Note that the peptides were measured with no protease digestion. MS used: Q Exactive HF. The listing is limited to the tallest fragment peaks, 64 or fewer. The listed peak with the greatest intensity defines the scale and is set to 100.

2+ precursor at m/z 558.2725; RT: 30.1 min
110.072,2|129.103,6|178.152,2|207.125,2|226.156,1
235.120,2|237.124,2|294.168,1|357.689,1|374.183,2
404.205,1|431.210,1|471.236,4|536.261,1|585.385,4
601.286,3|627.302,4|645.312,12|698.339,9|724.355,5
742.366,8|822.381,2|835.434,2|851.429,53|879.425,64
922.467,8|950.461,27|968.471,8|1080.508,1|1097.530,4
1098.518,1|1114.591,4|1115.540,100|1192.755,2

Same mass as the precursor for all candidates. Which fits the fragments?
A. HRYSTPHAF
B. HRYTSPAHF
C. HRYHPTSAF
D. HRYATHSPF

Answer: A

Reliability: 99%
Fragment annotation: imm. H = 110.072, y(2) = 237.124, b(2) = 294.168, y(3) = 374.183, b(7)-H2O++ = 431.210, y(4) = 471.236, b(5)-H2O = 627.302, b(5) = 645.312, b(6)-H2O = 724.355, b(6) = 742.366, y(7) = 822.381, a(7) = 851.429, b(7) = 879.425, a(8) = 922.467, b(8) = 950.461, precursor = 1115.540